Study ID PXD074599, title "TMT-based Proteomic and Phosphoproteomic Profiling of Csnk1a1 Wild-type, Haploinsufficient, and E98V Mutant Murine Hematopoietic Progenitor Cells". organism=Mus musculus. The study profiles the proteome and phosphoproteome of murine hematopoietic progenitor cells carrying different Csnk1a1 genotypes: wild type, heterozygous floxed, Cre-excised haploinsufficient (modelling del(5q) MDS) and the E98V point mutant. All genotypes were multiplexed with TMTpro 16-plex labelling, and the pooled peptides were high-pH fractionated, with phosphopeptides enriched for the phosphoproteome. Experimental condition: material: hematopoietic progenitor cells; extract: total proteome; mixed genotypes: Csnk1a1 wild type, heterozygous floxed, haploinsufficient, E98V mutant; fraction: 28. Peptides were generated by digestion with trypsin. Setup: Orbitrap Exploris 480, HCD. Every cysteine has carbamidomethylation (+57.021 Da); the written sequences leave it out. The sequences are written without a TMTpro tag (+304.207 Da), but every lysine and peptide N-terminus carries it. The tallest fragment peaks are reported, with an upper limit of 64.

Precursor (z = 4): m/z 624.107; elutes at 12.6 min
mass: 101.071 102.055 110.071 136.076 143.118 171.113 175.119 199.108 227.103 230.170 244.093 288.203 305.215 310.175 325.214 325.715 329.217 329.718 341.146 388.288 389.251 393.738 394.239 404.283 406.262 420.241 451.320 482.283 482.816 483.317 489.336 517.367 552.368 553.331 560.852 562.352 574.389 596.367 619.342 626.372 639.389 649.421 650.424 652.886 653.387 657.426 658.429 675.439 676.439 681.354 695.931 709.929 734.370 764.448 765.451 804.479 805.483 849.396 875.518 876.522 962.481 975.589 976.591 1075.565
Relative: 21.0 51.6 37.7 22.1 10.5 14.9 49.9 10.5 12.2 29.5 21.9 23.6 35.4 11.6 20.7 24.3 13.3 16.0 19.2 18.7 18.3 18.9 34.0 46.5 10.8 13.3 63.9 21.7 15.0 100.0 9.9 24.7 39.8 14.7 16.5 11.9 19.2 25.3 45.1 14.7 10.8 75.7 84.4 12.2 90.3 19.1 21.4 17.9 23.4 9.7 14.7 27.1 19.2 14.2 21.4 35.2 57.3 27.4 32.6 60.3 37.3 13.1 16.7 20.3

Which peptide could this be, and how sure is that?
DLKPENILLDDHGHIR - very strong

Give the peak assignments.
mz,ion
102.055,imm. E
110.071,imm. H
175.119,y1
288.203,y2
305.215,tag ion
310.175,y5++
341.146,internal-PEN
420.241,b1
482.283,y4
483.317,b3++
596.367,b5++
619.342,y5
653.387,b6++
709.929,b7++
734.370,y6
849.396,y7
962.481,y8
1075.565,y9